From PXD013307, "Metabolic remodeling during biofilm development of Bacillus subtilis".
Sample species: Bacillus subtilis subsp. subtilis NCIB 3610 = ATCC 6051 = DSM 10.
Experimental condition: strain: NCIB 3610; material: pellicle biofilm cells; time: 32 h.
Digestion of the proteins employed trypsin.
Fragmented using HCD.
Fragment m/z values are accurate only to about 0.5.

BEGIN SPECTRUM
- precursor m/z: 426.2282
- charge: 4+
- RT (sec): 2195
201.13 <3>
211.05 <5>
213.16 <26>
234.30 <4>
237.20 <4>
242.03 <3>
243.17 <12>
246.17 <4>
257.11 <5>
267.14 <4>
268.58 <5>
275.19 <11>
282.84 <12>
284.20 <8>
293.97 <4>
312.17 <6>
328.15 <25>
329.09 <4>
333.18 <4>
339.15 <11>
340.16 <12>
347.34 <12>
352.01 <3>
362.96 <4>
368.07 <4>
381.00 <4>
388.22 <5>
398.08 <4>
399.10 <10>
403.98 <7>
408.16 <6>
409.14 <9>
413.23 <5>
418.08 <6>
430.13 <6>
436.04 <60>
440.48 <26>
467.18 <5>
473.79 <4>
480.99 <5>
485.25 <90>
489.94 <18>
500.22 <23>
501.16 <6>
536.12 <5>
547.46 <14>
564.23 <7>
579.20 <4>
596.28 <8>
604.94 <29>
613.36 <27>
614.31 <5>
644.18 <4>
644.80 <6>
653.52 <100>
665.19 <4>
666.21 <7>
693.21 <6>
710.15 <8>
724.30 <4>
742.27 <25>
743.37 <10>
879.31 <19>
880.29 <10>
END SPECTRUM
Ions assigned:
312.17 → y2
413.23 → y3
500.22 → y4
613.36 → y5
742.27 → y6
879.31 → y7
440.48 → y7^2
489.94 → y8^2
547.46 → y9^2
604.94 → y10^2
653.52 → y11^2
436.04 → y11^3
213.16 → b2
284.20 → b3
501.16 → y4 iso1
614.31 → y5 iso1
743.37 → y6 iso1
880.29 → y7 iso1
Hits:
* VLALPDDVHELSTHR [0.99]
Molecular formula: C74H120N22O24
Theoretical neutral mass: 1700.8846 Da
Precursor mass error: -0.5 ppm
Share of listed intensity explained: 52%
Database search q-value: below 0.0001
From protein: Uncharacterized protein YxnB (yxnB, O34704)
Protein's organism: Bacillus subtilis
Observed mass: 1700.884 Da
Order not shown by the fragments: V1-L2, H14-R15